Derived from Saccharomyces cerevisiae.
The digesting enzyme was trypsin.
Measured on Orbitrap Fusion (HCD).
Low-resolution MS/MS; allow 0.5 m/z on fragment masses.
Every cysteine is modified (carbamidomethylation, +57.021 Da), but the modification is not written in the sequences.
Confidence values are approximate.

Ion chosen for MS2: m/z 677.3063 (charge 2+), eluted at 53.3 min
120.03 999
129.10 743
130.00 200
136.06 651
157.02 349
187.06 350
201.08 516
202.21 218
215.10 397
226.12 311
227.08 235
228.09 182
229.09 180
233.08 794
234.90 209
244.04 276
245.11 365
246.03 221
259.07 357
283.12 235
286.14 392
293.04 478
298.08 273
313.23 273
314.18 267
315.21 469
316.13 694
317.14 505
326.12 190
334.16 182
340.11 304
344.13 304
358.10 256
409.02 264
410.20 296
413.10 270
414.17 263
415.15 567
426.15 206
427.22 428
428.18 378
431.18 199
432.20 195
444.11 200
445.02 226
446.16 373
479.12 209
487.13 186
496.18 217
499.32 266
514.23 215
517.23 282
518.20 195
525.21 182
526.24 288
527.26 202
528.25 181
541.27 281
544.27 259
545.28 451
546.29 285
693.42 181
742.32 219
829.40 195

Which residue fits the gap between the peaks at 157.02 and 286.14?
Delta = 129.12; match: glutamate (E) (residue mass 129.04).

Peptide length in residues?
The peptide has 12 residues.

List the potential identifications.
GVEEVEGEYELT (confidence 99%)

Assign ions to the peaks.
120.03 = y1 | 129.10 = a2 | 136.06 = imm. Y | 157.02 = b2 | 233.08 = y2 | 286.14 = b3 | 415.15 = b4 | 496.18 = b5-H2O | 514.23 = b5 | 525.21 = y4 | 829.40 = b8

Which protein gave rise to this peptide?
Large ribosomal subunit protein uL18 (RPL5, P26321), residues 121 to 132.

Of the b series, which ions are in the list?
b2, b3, b4, b5 and b8.

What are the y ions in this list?
y1, y2 and y4.